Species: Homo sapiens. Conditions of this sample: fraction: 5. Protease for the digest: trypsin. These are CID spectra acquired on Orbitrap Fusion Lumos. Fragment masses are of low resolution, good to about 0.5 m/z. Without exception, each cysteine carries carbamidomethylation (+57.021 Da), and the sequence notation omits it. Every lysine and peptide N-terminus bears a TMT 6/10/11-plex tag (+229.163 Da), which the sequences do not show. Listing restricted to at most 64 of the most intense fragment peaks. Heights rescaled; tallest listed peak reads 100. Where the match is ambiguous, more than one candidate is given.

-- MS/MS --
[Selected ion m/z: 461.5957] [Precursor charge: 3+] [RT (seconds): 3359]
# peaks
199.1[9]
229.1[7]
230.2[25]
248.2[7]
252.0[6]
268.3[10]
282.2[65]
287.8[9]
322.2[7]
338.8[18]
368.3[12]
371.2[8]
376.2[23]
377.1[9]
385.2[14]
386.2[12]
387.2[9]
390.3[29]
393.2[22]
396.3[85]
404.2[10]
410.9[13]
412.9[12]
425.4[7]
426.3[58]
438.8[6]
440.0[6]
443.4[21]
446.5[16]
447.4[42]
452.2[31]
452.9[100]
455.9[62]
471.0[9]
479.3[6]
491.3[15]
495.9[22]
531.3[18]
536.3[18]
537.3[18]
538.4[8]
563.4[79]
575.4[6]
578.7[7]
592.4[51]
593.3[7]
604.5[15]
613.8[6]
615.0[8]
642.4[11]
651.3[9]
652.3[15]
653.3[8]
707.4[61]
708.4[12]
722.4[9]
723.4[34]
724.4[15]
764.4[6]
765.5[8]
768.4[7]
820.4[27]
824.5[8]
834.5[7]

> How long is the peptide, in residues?
Peptide length = 10 residues.

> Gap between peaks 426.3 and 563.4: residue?
The difference is 137.1, which corresponds to histidine (H), residue mass 137.1.

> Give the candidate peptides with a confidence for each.
PVHLDQAAFR
Confidence: 99%
Other candidates: none

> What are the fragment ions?
322.2 → y2
393.2 → y3
592.4 → y5
707.4 → y6
820.4 → y7
410.9 → y7 2+
479.3 → y8 2+
426.3 → b2
563.4 → b3
282.2 → b3 2+
338.8 → b4 2+
396.3 → b5 2+
495.9 → b7 2+
531.3 → b8 2+
376.2 → y3-NH3
575.4 → y5-NH3
455.9 → parent-H2O 3+
593.3 → y5 M+1
708.4 → y6 M+1

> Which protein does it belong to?
5'-3' exoribonuclease 2 (XRN2, Q9H0D6), residues 807 to 816.

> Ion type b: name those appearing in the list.
b2, b3, b4, b5, b7 and b8.

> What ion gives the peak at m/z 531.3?
Ion b8 2+ is the peak at m/z 531.3: the first 8 residues (PVHLDQAA), charge 2+.